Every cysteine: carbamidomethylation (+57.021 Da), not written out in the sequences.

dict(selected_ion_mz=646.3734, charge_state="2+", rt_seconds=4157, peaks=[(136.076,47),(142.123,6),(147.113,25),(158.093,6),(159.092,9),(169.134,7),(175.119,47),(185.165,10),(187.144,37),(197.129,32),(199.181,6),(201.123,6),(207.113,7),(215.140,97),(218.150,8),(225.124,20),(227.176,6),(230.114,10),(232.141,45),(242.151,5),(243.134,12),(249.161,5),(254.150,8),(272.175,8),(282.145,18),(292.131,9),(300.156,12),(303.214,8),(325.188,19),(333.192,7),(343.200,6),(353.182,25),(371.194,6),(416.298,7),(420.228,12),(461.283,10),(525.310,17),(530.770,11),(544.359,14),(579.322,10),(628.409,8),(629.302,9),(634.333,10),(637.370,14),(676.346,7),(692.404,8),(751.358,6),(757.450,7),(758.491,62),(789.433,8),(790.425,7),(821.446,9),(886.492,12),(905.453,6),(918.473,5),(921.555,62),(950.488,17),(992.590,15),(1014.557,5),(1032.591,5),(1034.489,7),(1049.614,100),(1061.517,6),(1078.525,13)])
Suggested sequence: EIGAYLTQLKR
Reliability: high, 99%
Next best: none in contention
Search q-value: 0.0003 | Species: Bombyx mori | Measured neutral mass: 1290.732 Da | Order not shown by the fragments: E1-I2, L6-T7
Marked peaks:
- y9, 1049.614
- a2, 215.140
- y6, 758.491
- y7, 921.555
- y1, 175.119
- imm Y, 136.076
- b4-H2O, 353.182
- b2-H2O, 225.124
- b3-H2O, 282.145
- y9++, 525.310
- y8, 992.590
- precursor-H2O++, 637.370
- y4, 544.359
- b3, 300.156
- b2, 243.134
- internal TQ, 230.114
- y7++, 461.283
- internal GAY, 292.131
- y2, 303.214
- y3, 416.298
- a4, 343.200
- b4, 371.194
- y1-NH3, 158.093
- y9-NH3, 1032.591
- internal QL, 242.151

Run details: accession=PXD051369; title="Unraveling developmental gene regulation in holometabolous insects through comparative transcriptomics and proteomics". The analysed material came from Bombyx mori. Sample conditions: material: whole animal; time: pupa, day 3 post-pupation; stage: pupa. The protein sample was treated with trypsin for digestion. Data were collected with HCD fragmentation on Orbitrap Exploris 480.